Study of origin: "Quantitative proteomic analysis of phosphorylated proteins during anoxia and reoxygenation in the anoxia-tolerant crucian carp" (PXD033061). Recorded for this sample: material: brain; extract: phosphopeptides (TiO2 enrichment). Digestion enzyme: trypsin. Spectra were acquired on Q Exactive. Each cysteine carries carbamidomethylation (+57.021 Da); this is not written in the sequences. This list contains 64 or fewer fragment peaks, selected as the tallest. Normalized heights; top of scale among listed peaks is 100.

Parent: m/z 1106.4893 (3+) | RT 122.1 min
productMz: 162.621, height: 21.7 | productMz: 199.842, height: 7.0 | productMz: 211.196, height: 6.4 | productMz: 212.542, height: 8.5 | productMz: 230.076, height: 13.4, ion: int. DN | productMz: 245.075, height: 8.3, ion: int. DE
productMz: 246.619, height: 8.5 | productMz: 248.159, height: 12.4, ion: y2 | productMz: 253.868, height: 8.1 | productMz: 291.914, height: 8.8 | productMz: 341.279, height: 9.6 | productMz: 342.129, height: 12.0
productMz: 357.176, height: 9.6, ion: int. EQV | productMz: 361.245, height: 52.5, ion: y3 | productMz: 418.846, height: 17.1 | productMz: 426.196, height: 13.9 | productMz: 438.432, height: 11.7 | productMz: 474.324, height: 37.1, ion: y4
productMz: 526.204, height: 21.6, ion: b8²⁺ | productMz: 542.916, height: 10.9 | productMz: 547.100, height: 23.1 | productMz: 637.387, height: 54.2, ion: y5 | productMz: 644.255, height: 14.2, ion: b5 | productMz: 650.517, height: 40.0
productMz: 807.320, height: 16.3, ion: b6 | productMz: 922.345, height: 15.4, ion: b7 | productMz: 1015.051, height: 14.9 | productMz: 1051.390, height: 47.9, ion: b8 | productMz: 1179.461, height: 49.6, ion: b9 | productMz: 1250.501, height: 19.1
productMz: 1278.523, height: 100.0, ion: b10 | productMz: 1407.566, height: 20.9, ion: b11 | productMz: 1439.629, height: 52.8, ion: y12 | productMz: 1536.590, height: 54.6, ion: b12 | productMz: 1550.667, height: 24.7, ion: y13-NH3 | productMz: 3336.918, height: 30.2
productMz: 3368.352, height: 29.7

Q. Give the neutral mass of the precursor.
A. Result 3316.446 Da; calc: (m/z − 1.00728) × 3.

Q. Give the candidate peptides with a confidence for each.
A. {"RQDEDYDEQVEETLQDEDDNDVYILTK": "99%"}

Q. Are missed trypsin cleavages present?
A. 1 skipped, after R1.